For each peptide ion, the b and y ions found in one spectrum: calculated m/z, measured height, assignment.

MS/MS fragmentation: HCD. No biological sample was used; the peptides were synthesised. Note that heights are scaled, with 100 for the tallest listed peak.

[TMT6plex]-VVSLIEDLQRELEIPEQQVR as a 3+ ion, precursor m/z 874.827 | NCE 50
175.119 ... 88 <y(1)>
274.187 ... 12 <y(2)>
329.239 ... 100 <b(1)>
402.246 ... 10 <y(3)>
428.307 ... 49 <b(2)>
515.339 ... 89 <b(3)>
530.305 ... 25 <y(4)>
628.423 ... 65 <b(4)>
659.347 ... 7 <y(5)>
741.507 ... 13 <b(5)>
756.400 ... 40 <y(6)>
812.977 ... 5 <b(12)²⁺>
869.484 ... 17 <y(7)>
877.498 ... 7 <b(13)²⁺>
985.577 ... 30 <b(7)>
998.527 ... 8 <y(8)>
1111.611 ... 7 <y(9)>
1240.653 ... 5 <y(10)>

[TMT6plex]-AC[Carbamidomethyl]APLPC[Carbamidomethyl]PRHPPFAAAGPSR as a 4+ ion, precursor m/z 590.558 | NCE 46
175.119 ... 23 <y(1)>
208.616 ... 2 <y(4)²⁺>
262.151 ... 4 <y(2)>
301.207 ... 18 <b(1)>
359.204 ... 8 <y(3)>
416.225 ... 20 <y(4)>
437.233 ... 3 <y(9)²⁺>
461.238 ... 65 <b(2)>
485.759 ... 5 <y(10)²⁺>
487.262 ... 16 <y(5)>
532.275 ... 100 <b(3)>
558.299 ... 21 <y(6)>
626.828 ... 42 <b(9)²⁺>
629.328 ... 29 <b(4)>
695.358 ... 20 <b(10)²⁺>
742.412 ... 26 <b(5)>
776.405 ... 15 <y(8)>
792.410 ... 3 <b(12)²⁺>
809.407 ... 10 <y(15)²⁺>
873.458 ... 9 <y(9)>
970.510 ... 13 <y(10)>
999.495 ... 4 <b(7)>
1107.569 ... 3 <y(11)>

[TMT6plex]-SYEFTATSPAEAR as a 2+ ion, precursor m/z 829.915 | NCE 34
175.119 ... 44 <y(1)>
246.156 ... 100 <y(2)>
317.202 ... 44 <b(1)>
375.199 ... 3 <y(3)>
446.236 ... 1 <y(4)>
480.266 ... 20 <b(2)>
543.289 ... 18 <y(5)>
609.308 ... 44 <b(3)>
630.321 ... 12 <y(6)>
731.368 ... 11 <y(7)>
756.377 ... 20 <b(4)>
802.405 ... 16 <y(8)>
857.424 ... 18 <b(5)>
903.453 ... 16 <y(9)>
928.461 ... 16 <b(6)>
1029.509 ... 16 <b(7)>
1050.521 ... 22 <y(10)>
1116.541 ... 15 <b(8)>
1179.564 ... 12 <y(11)>
1284.631 ... 4 <b(10)>
1342.627 ... 12 <y(12)>
1413.674 ... 10 <b(11)>
1484.711 ... 6 <b(12)>

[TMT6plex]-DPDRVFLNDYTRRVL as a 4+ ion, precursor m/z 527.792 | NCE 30
345.197 ... 60 <b(1)>
357.193 ... 3 <b(4)²⁺>
404.245 ... 34 <y(6)²⁺>
480.261 ... 5 <b(6)²⁺>
517.963 ... 22 <y(12)³⁺>
518.780 ... 2 <y(8)²⁺>
536.803 ... 3 <b(7)²⁺>
557.277 ... 9 <b(3)>
575.322 ... 3 <y(9)²⁺>
588.657 ... 100 <y(14)³⁺>
593.825 ... 3 <b(8)²⁺>
648.857 ... 5 <y(10)²⁺>
651.338 ... 29 <b(9)²⁺>
698.391 ... 3 <y(11)²⁺>

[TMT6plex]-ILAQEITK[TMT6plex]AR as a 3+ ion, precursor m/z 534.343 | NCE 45
175.119 ... 73 <y(1)>
246.156 ... 13 <y(2)>
302.211 ... 4 <y(3)²⁺>
343.254 ... 100 <b(1)>
352.734 ... 5 <y(4)²⁺>
409.276 ... 27 <y(5)²⁺>
456.338 ... 96 <b(2)>
473.798 ... 3 <y(6)²⁺>
527.375 ... 87 <b(3)>
537.827 ... 8 <y(7)²⁺>
573.346 ... 19 <y(8)²⁺>
603.414 ... 7 <y(3)>
629.888 ... 26 <y(9)²⁺>
655.434 ... 57 <b(4)>
678.437 ... 4 <b(8)²⁺>
704.462 ... 20 <y(4)>
784.477 ... 51 <b(5)>
817.546 ... 19 <y(5)>
897.561 ... 9 <b(6)>
946.588 ... 20 <y(6)>
998.608 ... 6 <b(7)>
1074.647 ... 20 <y(7)>
1145.684 ... 29 <y(8)>
1258.768 ... 20 <y(9)>

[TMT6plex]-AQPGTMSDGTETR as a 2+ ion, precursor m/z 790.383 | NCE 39
175.119 ... 26 <y(1)>
276.167 ... 59 <y(2)>
301.207 ... 83 <b(1)>
429.266 ... 96 <b(2)>
563.278 ... 100 <y(5)>
583.340 ... 4 <b(4)>
678.305 ... 6 <y(6)>
684.388 ... 16 <b(5)>
765.337 ... 7 <y(7)>
815.428 ... 7 <b(6)>
896.378 ... 5 <y(8)>
902.460 ... 5 <b(7)>
997.425 ... 3 <y(9)>
1017.487 ... 23 <b(8)>
1054.447 ... 11 <y(10)>
1074.509 ... 3 <b(9)>
1151.500 ... 57 <y(11)>
1175.556 ... 5 <b(10)>
1279.558 ... 6 <y(12)>
1304.599 ... 7 <b(11)>

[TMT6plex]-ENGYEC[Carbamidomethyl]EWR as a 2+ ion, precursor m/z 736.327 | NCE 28
175.119 ... 28 <y(1)>
359.213 ... 23 <b(1)>
361.198 ... 100 <y(2)>
473.256 ... 9 <b(2)>
490.241 ... 3 <y(3)>
530.277 ... 4 <b(3)>
650.271 ... 18 <y(4)>
693.341 ... 12 <b(4)>
779.314 ... 4 <y(5)>
822.383 ... 24 <b(5)>
942.377 ... 2 <y(6)>
982.414 ... 7 <b(6)>
999.399 ... 4 <y(7)>
1111.456 ... 43 <b(7)>
1113.442 ... 12 <y(8)>
1297.536 ... 6 <b(8)>

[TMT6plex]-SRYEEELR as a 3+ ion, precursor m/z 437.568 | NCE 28
175.119 ... 18 <y(1)>
237.155 ... 9 <b(2)²⁺>
288.203 ... 60 <y(2)>
318.687 ... 1 <b(3)²⁺>
383.208 ... 10 <b(4)²⁺>
417.246 ... 9 <y(3)>
419.701 ... 1 <y(6)²⁺>
447.730 ... 15 <b(5)²⁺>
497.751 ... 1 <y(7)²⁺>
512.251 ... 100 <b(6)²⁺>
546.288 ... 10 <y(4)>
568.793 ... 17 <b(7)²⁺>
675.331 ... 3 <y(5)>
838.394 ... 2 <y(6)>

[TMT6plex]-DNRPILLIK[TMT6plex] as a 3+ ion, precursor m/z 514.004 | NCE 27
301.726 ... 2 <y(3)²⁺>
308.174 ... 37 <b(3)²⁺>
345.197 ... 55 <b(1)>
376.276 ... 22 <y(1)>
413.243 ... 5 <b(5)²⁺>
463.336 ... 3 <y(6)²⁺>
469.785 ... 10 <b(6)²⁺>
489.360 ... 25 <y(2)>
526.327 ... 10 <b(7)²⁺>
541.387 ... 2 <y(7)²⁺>
582.869 ... 11 <b(8)²⁺>
598.408 ... 100 <y(8)²⁺>
602.444 ... 18 <y(3)>
615.341 ... 4 <b(3)>
715.528 ... 6 <y(4)>
925.665 ... 12 <y(6)>

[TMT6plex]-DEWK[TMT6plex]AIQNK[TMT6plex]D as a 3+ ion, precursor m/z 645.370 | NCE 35
345.197 ... 55 <b(1)>
474.240 ... 43 <b(2)>
491.303 ... 20 <y(2)>
509.292 ... 43 <b(4)²⁺>
544.811 ... 69 <b(5)²⁺>
601.353 ... 100 <b(6)²⁺>
605.346 ... 33 <y(3)>
637.895 ... 20 <y(7)²⁺>
660.319 ... 12 <b(3)>
665.382 ... 27 <b(7)²⁺>
722.403 ... 12 <b(8)²⁺>
730.935 ... 35 <y(8)²⁺>
733.404 ... 39 <y(4)>
795.456 ... 27 <y(9)²⁺>
846.488 ... 16 <y(5)>
917.525 ... 22 <y(6)>
1017.577 ... 4 <b(4)>
1088.614 ... 4 <b(5)>
1201.698 ... 4 <b(6)>

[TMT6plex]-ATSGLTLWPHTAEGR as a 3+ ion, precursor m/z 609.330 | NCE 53
175.119 ... 19 <y(1)>
232.140 ... 35 <y(2)>
301.207 ... 37 <b(1)>
335.667 ... 3 <y(6)²⁺>
361.183 ... 4 <y(3)>
402.255 ... 24 <b(2)>
432.220 ... 13 <y(4)>
489.287 ... 30 <b(3)>
533.268 ... 23 <y(5)>
546.308 ... 100 <b(4)>
659.393 ... 42 <b(5)>
670.327 ... 8 <y(6)>
760.440 ... 16 <b(6)>
767.379 ... 10 <y(7)>

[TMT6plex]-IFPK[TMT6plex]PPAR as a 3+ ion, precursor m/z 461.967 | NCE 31
175.119 ... 62 <y(1)>
343.209 ... 2 <y(3)>
343.254 ... 20 <b(1)>
399.263 ... 1 <y(5)²⁺>
440.262 ... 17 <y(4)>
447.790 ... 31 <y(6)²⁺>
472.820 ... 100 <b(4)²⁺>
490.323 ... 17 <b(2)>
521.324 ... 46 <y(7)²⁺>
569.873 ... 1 <b(6)²⁺>
605.392 ... 58 <b(7)²⁺>
894.572 ... 8 <y(6)>
944.633 ... 1 <b(4)>
1041.641 ... 2 <y(7)>

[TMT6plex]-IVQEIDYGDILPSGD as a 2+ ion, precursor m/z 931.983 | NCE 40
134.045 ... 12 <y(1)>
191.066 ... 12 <y(2)>
278.098 ... 42 <y(3)>
343.254 ... 73 <b(1)>
375.151 ... 100 <y(4)>
442.323 ... 58 <b(2)>
488.235 ... 9 <y(5)>
570.381 ... 52 <b(3)>
699.424 ... 94 <b(4)>
812.508 ... 27 <b(5)>
927.535 ... 79 <b(6)>
1090.598 ... 9 <b(7)>
1147.620 ... 6 <b(8)>
1262.647 ... 53 <b(9)>
1375.731 ... 2 <b(10)>